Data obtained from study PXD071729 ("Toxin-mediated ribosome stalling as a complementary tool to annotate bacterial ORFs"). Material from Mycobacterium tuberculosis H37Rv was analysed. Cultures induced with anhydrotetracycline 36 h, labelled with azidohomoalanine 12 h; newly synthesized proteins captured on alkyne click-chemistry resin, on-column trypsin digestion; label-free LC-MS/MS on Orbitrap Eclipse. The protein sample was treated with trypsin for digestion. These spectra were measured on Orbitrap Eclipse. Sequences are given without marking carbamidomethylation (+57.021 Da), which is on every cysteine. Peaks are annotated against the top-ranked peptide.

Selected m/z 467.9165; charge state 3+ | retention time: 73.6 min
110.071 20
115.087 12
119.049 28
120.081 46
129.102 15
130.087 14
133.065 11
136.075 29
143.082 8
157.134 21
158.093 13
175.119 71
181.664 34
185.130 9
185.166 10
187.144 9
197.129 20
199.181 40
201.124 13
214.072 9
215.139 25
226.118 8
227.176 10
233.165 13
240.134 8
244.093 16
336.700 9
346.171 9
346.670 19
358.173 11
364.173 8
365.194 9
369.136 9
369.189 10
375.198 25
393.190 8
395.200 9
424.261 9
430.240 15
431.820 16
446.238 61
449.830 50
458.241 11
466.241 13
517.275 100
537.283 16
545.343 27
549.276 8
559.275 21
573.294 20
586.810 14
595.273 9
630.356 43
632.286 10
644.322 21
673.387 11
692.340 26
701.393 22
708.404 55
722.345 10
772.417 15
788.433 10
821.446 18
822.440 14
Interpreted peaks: y1 = 175.119; y3 = 375.198; y4 = 446.238; y5 = 517.275; y6 = 630.356; y7 = 701.393; y8 = 772.417; b5 = 559.275; y1-17 = 158.093; y3-17 = 358.173
Interpretation: TTLNEAAALAAAER
Chance of being right: 95%
Alternative assignments: n/a
Mods: none; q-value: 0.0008; Protein: Conserved protein (Rv1875, O07754); Protein positions: 2-15; Protein's organism: Mycobacterium tuberculosis; Observed mass: 1400.728 Da